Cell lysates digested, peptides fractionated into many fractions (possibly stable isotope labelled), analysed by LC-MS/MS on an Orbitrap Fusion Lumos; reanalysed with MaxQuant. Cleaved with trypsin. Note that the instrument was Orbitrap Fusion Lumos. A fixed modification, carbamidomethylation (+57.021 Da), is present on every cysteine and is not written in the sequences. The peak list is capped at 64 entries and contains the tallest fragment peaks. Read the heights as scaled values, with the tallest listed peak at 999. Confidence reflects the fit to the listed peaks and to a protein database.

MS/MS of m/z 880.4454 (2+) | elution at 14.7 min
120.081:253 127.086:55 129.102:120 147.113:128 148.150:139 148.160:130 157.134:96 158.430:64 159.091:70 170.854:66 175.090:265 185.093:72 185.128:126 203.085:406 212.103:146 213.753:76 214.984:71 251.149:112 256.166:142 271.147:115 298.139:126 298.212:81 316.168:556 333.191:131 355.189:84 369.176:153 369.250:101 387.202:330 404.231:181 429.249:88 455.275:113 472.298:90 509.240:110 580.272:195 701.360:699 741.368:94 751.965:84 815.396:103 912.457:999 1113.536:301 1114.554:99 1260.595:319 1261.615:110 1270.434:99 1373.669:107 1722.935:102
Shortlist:
1. AMLALFSNPNPAEAWK | 0.99
Chemical formula: C81H122N20O22S
Calculated monoisotopic mass: 1758.8763 Da
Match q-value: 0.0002
Observed mass: 1758.876 Da
Peak annotations: {"120.081": "Imm-F", "129.102": "y1-H2O", "147.113": "y1", "157.134": "int LA-CO", "159.091": "Imm-W", "175.090": "a2", "185.128": "int LA", "203.085": "b2", "212.103": "int NP", "298.139": "int PAE", "298.212": "int LAL", "316.168": "b3", "333.191": "y2", "369.176": "int PAEA", "387.202": "b4", "404.231": "y3", "429.249": "int MLAL", "580.272": "int PNPAEA", "701.360": "y6", "815.396": "y7", "912.457": "y8", "1113.536": "y10", "1260.595": "y11", "1373.669": "y12"}